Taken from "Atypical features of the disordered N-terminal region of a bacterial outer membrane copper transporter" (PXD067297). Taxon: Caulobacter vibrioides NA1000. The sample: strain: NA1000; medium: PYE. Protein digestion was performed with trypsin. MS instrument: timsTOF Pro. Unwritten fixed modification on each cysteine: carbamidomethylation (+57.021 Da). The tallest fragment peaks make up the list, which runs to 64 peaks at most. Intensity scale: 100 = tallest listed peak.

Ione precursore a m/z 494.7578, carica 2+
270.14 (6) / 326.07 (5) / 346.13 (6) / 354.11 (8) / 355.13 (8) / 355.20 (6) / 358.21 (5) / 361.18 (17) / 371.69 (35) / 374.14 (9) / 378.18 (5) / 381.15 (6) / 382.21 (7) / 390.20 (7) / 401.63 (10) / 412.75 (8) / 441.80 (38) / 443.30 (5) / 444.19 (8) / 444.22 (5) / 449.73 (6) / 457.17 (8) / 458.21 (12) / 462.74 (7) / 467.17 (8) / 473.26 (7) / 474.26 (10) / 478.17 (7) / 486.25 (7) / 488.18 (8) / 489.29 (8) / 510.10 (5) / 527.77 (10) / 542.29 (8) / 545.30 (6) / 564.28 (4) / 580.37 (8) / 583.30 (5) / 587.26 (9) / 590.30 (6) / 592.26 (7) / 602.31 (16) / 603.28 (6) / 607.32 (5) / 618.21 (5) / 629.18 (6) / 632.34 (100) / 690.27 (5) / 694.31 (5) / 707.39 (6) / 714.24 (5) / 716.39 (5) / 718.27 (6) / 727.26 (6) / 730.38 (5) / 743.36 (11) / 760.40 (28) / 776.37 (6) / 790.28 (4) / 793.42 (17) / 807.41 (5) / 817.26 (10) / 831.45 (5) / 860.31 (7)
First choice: DLQSALADR [0.99]
Modified residues: none | Molecular formula: C40H69N13O16 | Theoretical neutral mass: 987.4985 Da | Precursor mass error: +2.6 ppm | Share of listed intensity explained: 35% | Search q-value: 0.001 | Residues the ladder does not order: D1-L2, A7-R9
Assigned peaks:
270.14 (6) unknown / 326.07 (5) unknown / 346.13 (6) unknown / 354.11 (8) unknown / 355.13 (8) unknown / 355.20 (6) unknown / 358.21 (5) unknown / 361.18 (17) y3 / 371.69 (35) y7-H2O^2 / 374.14 (9) unknown / 378.18 (5) unknown / 381.15 (6) unknown / 382.21 (7) unknown / 390.20 (7) unknown / 401.63 (10) unknown / 412.75 (8) unknown / 441.80 (38) unknown / 443.30 (5) unknown / 444.19 (8) unknown / 444.22 (5) b4 / 449.73 (6) unknown / 457.17 (8) unknown / 458.21 (12) unknown / 462.74 (7) unknown / 467.17 (8) unknown / 473.26 (7) unknown / 474.26 (10) y4 / 478.17 (7) unknown / 486.25 (7) p-NH3^2 / 488.18 (8) unknown / 489.29 (8) unknown / 510.10 (5) unknown / 527.77 (10) unknown / 542.29 (8) unknown / 545.30 (6) y5 / 564.28 (4) unknown / 580.37 (8) unknown / 583.30 (5) unknown / 587.26 (9) unknown / 590.30 (6) unknown / 592.26 (7) unknown / 602.31 (16) unknown / 603.28 (6) unknown / 607.32 (5) unknown / 618.21 (5) unknown / 629.18 (6) unknown / 632.34 (100) y6 / 690.27 (5) unknown / 694.31 (5) unknown / 707.39 (6) unknown / 714.24 (5) unknown / 716.39 (5) unknown / 718.27 (6) unknown / 727.26 (6) unknown / 730.38 (5) unknown / 743.36 (11) y7-NH3 / 760.40 (28) y7 / 776.37 (6) unknown / 790.28 (4) unknown / 793.42 (17) unknown / 807.41 (5) unknown / 817.26 (10) unknown / 831.45 (5) unknown / 860.31 (7) unknown